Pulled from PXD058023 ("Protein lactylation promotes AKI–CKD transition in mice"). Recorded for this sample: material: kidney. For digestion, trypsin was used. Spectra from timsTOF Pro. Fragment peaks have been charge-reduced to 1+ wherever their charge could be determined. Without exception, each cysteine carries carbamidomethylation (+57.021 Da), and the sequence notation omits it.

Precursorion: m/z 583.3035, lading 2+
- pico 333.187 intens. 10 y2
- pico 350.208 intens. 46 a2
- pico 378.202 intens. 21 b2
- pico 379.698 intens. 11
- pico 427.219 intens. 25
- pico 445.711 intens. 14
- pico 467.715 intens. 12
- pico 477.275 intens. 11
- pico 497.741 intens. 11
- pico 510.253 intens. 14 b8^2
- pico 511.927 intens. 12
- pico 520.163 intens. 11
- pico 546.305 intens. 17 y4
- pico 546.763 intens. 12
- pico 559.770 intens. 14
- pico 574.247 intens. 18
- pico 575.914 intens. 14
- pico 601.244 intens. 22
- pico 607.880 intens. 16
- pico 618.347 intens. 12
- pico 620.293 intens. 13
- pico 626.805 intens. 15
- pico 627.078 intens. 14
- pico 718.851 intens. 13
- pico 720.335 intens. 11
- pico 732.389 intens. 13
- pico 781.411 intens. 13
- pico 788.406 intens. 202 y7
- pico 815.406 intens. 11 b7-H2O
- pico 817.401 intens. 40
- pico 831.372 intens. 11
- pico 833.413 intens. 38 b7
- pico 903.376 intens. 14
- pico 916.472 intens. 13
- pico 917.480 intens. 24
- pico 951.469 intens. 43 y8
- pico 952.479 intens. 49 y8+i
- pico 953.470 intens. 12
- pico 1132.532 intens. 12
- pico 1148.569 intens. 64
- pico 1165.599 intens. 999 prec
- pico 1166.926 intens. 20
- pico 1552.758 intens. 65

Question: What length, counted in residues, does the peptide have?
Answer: 9 amino acid residues.

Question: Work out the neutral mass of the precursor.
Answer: 1164.592 Da, where the mass equals 2 times (m/z − 1.00728).

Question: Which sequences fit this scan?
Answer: K(+86.04)YGNANVWK
P(correct): 90%

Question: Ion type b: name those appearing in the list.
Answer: b2, b7 and b8.

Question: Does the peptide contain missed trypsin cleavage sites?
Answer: No missed sites.

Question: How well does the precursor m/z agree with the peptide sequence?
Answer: The theoretical value, m/z 583.3037, yields a relative error of -0.3 ppm.

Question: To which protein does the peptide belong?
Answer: Serine/threonine-protein phosphatase 2A catalytic subunit alpha isoform (Ppp2ca, P63330), residues 136 to 144; the same sequence is also encoded elsewhere (other genes: 1).